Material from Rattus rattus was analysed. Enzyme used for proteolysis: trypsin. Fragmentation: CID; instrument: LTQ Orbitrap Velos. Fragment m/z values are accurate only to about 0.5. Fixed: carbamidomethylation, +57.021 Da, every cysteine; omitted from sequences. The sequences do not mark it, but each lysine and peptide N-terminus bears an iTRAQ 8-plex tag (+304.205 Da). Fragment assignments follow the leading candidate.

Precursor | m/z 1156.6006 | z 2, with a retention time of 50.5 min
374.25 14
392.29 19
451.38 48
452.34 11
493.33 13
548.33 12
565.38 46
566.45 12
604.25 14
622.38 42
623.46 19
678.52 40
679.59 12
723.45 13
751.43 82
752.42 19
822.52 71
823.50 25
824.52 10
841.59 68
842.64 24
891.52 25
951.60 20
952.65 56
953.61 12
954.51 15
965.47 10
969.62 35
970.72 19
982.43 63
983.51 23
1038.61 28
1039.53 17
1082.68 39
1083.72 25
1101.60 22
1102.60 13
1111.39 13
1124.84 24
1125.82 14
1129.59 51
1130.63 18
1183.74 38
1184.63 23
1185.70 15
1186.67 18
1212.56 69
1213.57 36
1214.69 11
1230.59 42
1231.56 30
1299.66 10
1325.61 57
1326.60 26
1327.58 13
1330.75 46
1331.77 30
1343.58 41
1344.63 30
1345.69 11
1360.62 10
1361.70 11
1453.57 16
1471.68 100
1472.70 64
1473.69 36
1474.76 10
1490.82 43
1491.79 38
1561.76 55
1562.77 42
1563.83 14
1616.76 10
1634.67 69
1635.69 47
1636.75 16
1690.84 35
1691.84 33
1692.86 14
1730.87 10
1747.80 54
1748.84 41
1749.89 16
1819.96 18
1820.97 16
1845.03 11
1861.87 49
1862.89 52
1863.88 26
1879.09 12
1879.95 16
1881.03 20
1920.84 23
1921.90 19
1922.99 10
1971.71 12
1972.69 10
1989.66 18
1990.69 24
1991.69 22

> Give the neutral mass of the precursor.
By the relation M = (m/z − 1.00728) × 2, M is 2311.187 Da.

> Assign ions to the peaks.
451.38 [y1 +K], 565.38 [y2 +N], 678.52 [y3 +L], 841.59 [y4 +Y], 969.62 [y5 +Q], 1082.68 [y6 +L], 1183.74 [y7 +T], 1330.75 [y8 +F], 1490.82 [y9 +C], 1561.76 [y10 +A], 1690.84 [y11 +E], 1819.96 [y12 +E], 1920.84 [y13 +T], 392.29 [b1 +S], 493.33 [b2 +T], 622.38 [b3 +E], 751.43 [b4 +E], 822.52 [b5 +A], 982.43 [b6 +C], 1129.59 [b7 +F], 1230.59 [b8 +T], 1343.58 [b9 +L], 1471.68 [b10 +Q], 1634.67 [b11 +Y], 1747.80 [b12 +L], 1861.87 [b13 +N], 548.33 [y2-NH3], 951.60 [y5-H2O], 604.25 [b3-H2O], 1212.56 [b8-H2O], 1325.61 [b9-H2O], 1616.76 [b11-H2O], 1730.87 [b12-NH3], 723.45 [a4], 954.51 [a6], 452.34 [y1 isotope], 566.45 [y2 isotope], 623.46 [b3 isotope], 679.59 [y3 isotope], 752.42 [b4 isotope], 842.64 [y4 isotope], 970.72 [y5 isotope], 983.51 [b6 isotope], 1083.72 [y6 isotope], 1130.63 [b7 isotope], 1184.63 [y7 isotope], 1213.57 [b8-H2O isotope], 1231.56 [b8 isotope], 1326.60 [b9-H2O isotope], 1331.77 [y8 isotope], 1344.63 [b9 isotope], 1472.70 [b10 isotope], 1491.79 [y9 isotope], 1562.77 [y10 isotope], 1635.69 [b11 isotope], 1691.84 [y11 isotope], 1748.84 [b12 isotope], 1820.97 [y12 isotope], 1862.89 [b13 isotope], 1921.90 [y13 isotope]

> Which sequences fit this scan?
STEEACFTLQYLNK, probability 0.99

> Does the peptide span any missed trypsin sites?
It has none.